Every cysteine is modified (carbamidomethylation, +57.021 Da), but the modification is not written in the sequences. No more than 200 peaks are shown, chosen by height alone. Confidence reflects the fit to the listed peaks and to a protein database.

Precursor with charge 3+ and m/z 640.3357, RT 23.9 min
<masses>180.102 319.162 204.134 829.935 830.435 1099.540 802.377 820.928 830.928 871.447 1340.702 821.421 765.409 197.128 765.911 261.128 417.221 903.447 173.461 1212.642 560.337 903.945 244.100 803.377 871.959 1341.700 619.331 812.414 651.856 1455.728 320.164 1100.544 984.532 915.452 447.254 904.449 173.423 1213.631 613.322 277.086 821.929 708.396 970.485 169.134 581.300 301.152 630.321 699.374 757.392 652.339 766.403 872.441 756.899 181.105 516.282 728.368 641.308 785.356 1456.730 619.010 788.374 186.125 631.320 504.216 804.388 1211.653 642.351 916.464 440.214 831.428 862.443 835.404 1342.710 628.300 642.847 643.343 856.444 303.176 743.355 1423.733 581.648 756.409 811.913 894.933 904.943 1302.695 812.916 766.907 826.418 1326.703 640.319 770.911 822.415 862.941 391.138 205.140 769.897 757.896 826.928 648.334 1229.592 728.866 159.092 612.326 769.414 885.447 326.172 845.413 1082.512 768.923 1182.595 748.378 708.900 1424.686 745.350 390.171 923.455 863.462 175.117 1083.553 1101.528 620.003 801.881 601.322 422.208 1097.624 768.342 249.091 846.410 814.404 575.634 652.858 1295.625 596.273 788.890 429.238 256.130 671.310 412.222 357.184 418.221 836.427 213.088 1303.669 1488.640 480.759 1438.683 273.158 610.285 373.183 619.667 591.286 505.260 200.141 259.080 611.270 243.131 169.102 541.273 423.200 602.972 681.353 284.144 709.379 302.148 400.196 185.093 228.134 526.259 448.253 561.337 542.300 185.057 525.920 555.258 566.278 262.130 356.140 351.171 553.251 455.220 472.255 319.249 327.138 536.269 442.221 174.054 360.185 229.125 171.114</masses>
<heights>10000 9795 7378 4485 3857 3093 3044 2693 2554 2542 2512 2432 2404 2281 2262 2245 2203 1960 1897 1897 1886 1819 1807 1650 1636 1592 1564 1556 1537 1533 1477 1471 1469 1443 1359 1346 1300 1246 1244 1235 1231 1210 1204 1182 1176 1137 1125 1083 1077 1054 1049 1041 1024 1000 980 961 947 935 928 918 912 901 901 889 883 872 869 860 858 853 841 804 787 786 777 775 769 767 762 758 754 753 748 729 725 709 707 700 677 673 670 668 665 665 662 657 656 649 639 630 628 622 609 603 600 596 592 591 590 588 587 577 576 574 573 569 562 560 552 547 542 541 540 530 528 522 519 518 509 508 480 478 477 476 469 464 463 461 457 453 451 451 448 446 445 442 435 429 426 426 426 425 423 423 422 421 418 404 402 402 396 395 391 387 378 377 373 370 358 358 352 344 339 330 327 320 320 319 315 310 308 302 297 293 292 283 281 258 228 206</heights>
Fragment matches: y2 +GK = 204.13, y3 +N[Deamidated] = 319.16, y4 +K = 447.25, y5 +I = 560.34, y8²⁺ +RED = 480.76, y10²⁺ +QI = 601.32, y11 +T = 1302.70, y11²⁺ = 651.86, y12²⁺ +L = 708.40, y13²⁺ +N = 765.41, y14²⁺ +E = 829.94, y15²⁺ +M[Oxidation] = 903.45, b2 +IM[Oxidation] = 261.13, b3 +E = 390.17, b4 +N = 504.22, y2-H2O = 186.13, y3-H2O = 301.15, y13-H2O²⁺ = 756.41, y13-NH3²⁺ = 756.90, y14-H2O²⁺ = 820.93, y15-NH3²⁺ = 894.93, b2-CH4SO = 197.13, b3-CH4SO = 326.17, b4-CH4SO = 440.21, b12-NH3 = 1455.73, b12-NH3²⁺ = 728.37, y2+i = 205.14, b2+i = 262.13, y3+i = 320.16, y4+i = 448.25, y5+i = 561.34, y12²⁺+i = 708.90, b12-NH3²⁺+i = 728.87, y13²⁺+i = 765.91, y14²⁺+i = 830.44, y15²⁺+i = 903.95, y15²⁺+2i = 904.45, y15²⁺+3i = 904.94, b12-NH3+i = 1456.73
Peptide: IM[Oxidation]ENLTQIREDIKN[Deamidated]GK
Probability: 0.98
Mods: oxidation on M2 and deamidation on N14 | Formula: C80H139N23O29S | Monoisotopic mass: 1917.9830 Da | Precursor mass error: +1.2 ppm | Intensity explained: 34% | Cleavages seen: 11 of 15 | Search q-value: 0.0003 | Protein match: Bacterial extracellular solute-binding protein, family 7 (HMPREF0397_0438, D5RB53) | Taxon: Fusobacterium nucleatum | Neutral mass: 1917.985 Da | Order not fixed by the main ion series: Q7-I8, R9-D11, G15-K16

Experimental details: The sample is from Fusobacterium nucleatum subsp. nucleatum ATCC 23726. Conditions of this sample: strain: ATCC 23726. Digestion was done with trypsin. Fragment spectra were generated by HCD and measured on Orbitrap Fusion.